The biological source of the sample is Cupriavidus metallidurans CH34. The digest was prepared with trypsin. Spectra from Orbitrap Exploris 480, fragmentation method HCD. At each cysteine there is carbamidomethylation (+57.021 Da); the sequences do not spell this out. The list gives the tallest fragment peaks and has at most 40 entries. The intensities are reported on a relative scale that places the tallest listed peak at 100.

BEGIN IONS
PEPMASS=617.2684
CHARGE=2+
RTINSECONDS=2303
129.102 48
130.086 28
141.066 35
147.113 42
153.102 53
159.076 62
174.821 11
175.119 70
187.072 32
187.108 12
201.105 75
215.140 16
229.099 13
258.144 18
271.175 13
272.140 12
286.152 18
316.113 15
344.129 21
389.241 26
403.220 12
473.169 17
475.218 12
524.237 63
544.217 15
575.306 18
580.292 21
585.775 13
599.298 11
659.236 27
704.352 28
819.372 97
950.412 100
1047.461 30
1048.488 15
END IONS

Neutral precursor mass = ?
Neutral mass: 1232.522 Da; formula: (m/z − 1.00728) × 2.

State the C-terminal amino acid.
K = lysine.

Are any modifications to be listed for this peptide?
No modification to report.

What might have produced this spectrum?
* GEPMDEADLEK, confident

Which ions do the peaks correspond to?
- 950.412: y8
- 819.372: y7
- 201.105: int PM-CO
- 524.237: y9++
- 159.076: a2
- 129.102: y1-H2O
- 147.113: y1
- 187.072: b2
- 1047.461: y9
- 130.086: y1-NH3
- 704.352: y6
- 659.236: b6
- 389.241: y3
- 344.129: int PMD
- 575.306: y5
- 258.144: y2-H2O
- 473.169: int EPMD
- 316.113: int DEA
- 229.099: int PM

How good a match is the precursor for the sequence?
The error is -0.7 ppm relative to the theoretical m/z of 617.2688.

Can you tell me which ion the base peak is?
That's y8 at m/z 950.412, in other words the last 8 residues (MDEADLEK), charge 1+.